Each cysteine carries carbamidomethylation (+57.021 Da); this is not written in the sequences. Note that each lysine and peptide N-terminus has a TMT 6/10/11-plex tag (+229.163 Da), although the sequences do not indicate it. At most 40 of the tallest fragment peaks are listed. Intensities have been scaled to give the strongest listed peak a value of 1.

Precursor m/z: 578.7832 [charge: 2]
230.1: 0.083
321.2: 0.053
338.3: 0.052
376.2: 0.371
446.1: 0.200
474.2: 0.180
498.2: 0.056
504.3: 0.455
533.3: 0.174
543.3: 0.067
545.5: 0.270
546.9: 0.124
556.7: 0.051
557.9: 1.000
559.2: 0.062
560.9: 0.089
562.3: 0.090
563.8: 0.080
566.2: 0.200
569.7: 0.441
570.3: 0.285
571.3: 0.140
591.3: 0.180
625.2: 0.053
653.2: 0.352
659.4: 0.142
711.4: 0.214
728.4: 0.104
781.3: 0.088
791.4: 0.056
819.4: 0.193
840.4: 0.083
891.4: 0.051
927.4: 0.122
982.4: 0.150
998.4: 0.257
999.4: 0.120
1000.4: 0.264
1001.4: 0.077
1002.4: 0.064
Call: SEVNCYR, firm
Chemical formula: C45[13C]4H78N13[15N]O16S | Theoretical neutral mass: 1155.5545 Da | Bond coverage: 6 of 6 | Neutral mass: 1155.552 Da | Specificity: one end was not made by the enzyme | Order not shown by the fragments: none
Assignments: 321.2 = y2-NH3+, 338.3 = y2+, 446.1 = b2+, 498.2 = y3+, 545.5 = b3+, 569.7 = p-H2O++, 659.4 = b4+, 711.4 = y5+, 791.4 = a5+, 819.4 = b5+, 840.4 = y6+, 982.4 = b6+

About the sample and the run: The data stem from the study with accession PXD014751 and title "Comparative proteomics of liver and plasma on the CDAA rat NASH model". The sample was taken from Rattus norvegicus. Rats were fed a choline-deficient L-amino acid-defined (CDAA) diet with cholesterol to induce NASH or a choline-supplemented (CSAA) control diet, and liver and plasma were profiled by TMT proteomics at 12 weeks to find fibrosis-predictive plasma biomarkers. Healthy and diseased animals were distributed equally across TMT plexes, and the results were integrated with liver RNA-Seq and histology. The sample: strain: Han Wistar (RjHan:WI); time: 12 weeks on diet; diet: CDAA and CSAA animals mixed in one TMT plex. The proteins had been digested by trypsin. The fragmentation method was CID, and the measurements were made on Orbitrap Fusion Lumos. Fragment tolerance: 0.5 m/z.